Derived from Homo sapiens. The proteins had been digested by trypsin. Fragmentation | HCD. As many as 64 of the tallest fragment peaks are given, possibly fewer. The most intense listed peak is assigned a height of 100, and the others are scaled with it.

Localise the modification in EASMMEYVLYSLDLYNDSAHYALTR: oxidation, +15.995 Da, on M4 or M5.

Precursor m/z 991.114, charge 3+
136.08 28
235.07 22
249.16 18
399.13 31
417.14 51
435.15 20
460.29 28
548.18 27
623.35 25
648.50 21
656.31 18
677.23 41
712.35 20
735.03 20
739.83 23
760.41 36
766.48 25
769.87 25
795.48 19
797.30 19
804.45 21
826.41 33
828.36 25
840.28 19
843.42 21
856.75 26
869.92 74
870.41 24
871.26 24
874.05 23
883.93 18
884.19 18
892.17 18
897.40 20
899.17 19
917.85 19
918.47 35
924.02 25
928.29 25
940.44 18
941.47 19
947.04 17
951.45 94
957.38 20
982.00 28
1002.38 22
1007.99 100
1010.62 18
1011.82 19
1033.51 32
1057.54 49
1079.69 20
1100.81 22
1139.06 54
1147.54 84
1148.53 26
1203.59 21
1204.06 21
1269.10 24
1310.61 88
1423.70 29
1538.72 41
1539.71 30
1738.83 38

Fits M4, not M5: b4+ at 435.15 and y21++ at 1269.10. The modification is placed on M4, which gives EASM[Oxidation]MEYVLYSLDLYNDSAHYALTR.

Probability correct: 90%
Matched peaks: y4+ = 460.29; y5+ = 623.35; y6+ = 760.41; y8+ = 918.47; y9+ = 1033.51; y10+ = 1147.54; y11+ = 1310.61; y12+ = 1423.70; y12++ = 712.35; y13+ = 1538.72; y13++ = 769.87; y14++ = 826.41; y15+ = 1738.83; y15++ = 869.92; y16++ = 951.45; y17++ = 1007.99; y18++ = 1057.54; y19++ = 1139.06; y20++ = 1203.59; y21++ = 1269.10; b4+ = 435.15; b8+ = 957.38; b4-H2O+ = 417.14; b5-H2O+ = 548.18; b6-H2O+ = 677.23; b7-H2O+ = 840.28; internal SM[Oxidation] = 235.07; imm(Y) = 136.08